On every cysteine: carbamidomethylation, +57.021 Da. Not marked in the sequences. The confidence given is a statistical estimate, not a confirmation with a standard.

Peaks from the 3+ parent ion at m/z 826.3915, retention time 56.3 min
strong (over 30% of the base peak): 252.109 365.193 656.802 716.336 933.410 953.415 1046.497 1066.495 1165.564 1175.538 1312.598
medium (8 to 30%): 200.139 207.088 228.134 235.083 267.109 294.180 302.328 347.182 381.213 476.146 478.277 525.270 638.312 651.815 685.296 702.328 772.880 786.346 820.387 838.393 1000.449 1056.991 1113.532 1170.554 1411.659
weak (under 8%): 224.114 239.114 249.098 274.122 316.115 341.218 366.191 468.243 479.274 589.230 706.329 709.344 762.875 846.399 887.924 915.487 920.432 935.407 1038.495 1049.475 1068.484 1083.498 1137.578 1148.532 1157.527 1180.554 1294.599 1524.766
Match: HNILCAEDLVHEIFTCGSSFK - 0.99
Modified residues: only the fixed ones
Chemical formula: C108H165N29O34S2
Calculated monoisotopic mass: 2476.1515 Da
Explained intensity: 92%
Bond coverage: 19 of 20
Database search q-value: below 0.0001
Order taken from the database: F20-K21
Fragment matches: b2+ at 252.109, y11+ at 1312.598, y10+ at 1175.538, y11++ at 656.802, y8+ at 933.410, y9+ at 1046.497, b12++ at 716.336, b10+ at 1165.564, b8+ at 953.415, b3+ at 365.193, b9+ at 1066.495, b3-H2O+ at 347.182, y7+ at 786.346, y18++ at 1056.991, y6+ at 685.296, b4+ at 478.277, y19++ at 1113.532, y20++ at 1170.554, int HE at 267.109, y17++ at 1000.449, b11++ at 651.815, b2-NH3+ at 235.083, y12+ at 1411.659, y2+ at 294.180, y3+ at 381.213, int NI-CO at 200.139, b5+ at 638.312, y14++ at 820.387, b13++ at 772.880, int NI at 228.134, y5+ at 525.270, int CAED at 476.146, b7+ at 838.393, b6+ at 709.344, y11-H2O+ at 1294.599, b10-NH3+ at 1148.532, int AED at 316.115, b8-H2O+ at 935.407, y10-H2O+ at 1157.527, b9-NH3+ at 1049.475, int NIL at 341.218, a2+ at 224.114, a10+ at 1137.578, y4+ at 468.243, y12++ at 706.329, y16++ at 920.432, b15-H2O++ at 887.924, y13++ at 762.875, int LC at 274.122, b19-H2O++ at 1083.498, int HE-H2O at 249.098, int HE-CO at 239.114

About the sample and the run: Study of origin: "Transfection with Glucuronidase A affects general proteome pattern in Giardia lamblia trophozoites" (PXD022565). Taxonomy: Giardia duodenalis assemblage B. Digestion of the proteins employed trypsin. Fragmentation by HCD; spectra measured on Q Exactive HF.